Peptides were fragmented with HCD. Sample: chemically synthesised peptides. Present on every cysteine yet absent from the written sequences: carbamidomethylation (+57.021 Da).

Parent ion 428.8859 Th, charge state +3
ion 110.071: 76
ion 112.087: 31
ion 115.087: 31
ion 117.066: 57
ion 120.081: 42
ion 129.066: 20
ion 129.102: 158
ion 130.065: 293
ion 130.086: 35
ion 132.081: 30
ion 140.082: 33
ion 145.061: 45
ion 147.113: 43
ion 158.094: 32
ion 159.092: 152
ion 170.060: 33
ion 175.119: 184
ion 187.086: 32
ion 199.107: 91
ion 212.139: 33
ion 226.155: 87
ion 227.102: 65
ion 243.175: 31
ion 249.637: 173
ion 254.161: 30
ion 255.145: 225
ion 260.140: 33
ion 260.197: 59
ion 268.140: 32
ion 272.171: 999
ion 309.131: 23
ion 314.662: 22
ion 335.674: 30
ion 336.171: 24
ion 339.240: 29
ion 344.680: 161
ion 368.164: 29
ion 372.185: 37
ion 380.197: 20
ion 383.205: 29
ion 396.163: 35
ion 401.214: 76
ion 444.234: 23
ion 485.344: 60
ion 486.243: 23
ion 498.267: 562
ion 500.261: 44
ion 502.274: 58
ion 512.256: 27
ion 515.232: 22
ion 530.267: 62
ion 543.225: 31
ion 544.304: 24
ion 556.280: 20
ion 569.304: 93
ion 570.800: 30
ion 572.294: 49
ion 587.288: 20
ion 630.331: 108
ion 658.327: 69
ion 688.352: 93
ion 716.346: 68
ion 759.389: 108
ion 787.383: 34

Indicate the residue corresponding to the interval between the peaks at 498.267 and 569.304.
Peak-to-peak difference 71.037; matches alanine (A), residue mass 71.037.

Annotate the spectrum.
175.119: y1 +R, 272.171: y2 +P, 401.214: y3 +E, 498.267: y4 +P, 249.637: y4 2+, 569.304: y5 +A, 570.800: y9 2+, 145.061: b2 +GS, 530.267: b5 +QRT, 716.346: b6 +W, 787.383: b7 +A, 158.094: y1-NH3, 254.161: y2-H2O, 255.145: y2-NH3, 383.205: y3-H2O, 512.256: b5-H2O, 117.066: a2, 502.274: a5, 688.352: a6, 759.389: a7, 199.107: internal-PE-CO, 227.102: internal-PE, 444.234: internal-RTW, 572.294: internal-QRTW, 112.087: immonium R-NH3, 159.092: immonium W

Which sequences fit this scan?
GSQRTWAPEPR
Confidence: 0.99

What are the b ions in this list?
b2, b5, b6 and b7.

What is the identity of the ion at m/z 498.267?
Ion: y4. m/z: 498.267. Corresponds to the last 4 residues (PEPR), charge 1+.

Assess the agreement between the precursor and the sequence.
Theoretical m/z 428.8863; mass error -0.9 ppm.